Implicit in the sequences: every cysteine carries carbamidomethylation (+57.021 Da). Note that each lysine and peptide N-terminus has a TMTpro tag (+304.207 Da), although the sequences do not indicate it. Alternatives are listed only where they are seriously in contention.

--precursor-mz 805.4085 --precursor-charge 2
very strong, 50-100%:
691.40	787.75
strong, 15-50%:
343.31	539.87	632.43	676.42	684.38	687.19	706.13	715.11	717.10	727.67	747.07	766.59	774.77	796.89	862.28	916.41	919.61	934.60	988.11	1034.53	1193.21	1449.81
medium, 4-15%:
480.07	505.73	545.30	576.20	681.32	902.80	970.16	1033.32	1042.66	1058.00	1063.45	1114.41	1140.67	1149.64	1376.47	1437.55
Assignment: RDDQDEVSSVR
Confidence: firm, 98%
Also possible: n/a
PTMs: only the fixed ones
Chemical formula: C58[13C]7H109N19[15N]2O26
Error: -0.2 ppm
Cleavages seen: 5 of 10
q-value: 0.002
Observed mass: 1608.802 Da
Order taken from the database: Q4-D5, V7-R11
Peak labels:
m/z 691.40: b3
m/z 1034.53: y9
m/z 934.60: b5
m/z 919.61: y8
m/z 676.42: y6
m/z 916.41: b5-H2O
m/z 343.31: y3-H2O
m/z 1063.45: b6
m/z 1149.64: y10
m/z 576.20: b2

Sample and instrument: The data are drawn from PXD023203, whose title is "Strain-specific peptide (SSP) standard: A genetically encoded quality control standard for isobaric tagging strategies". Taxon: Mus musculus. Sample details: material: liver; mixed channels: liver from 8 mouse strains (129S1/SvImJ, A/J, C57BL/6J, CAST/EiJ, NOD/ShiLtJ, NZO/HlLtJ, PWK/PhJ, WSB/EiJ). Protease used: trypsin. Mass spectrometer Orbitrap Eclipse, fragmentation CID. Expect fragment mass errors of up to 0.5 m/z.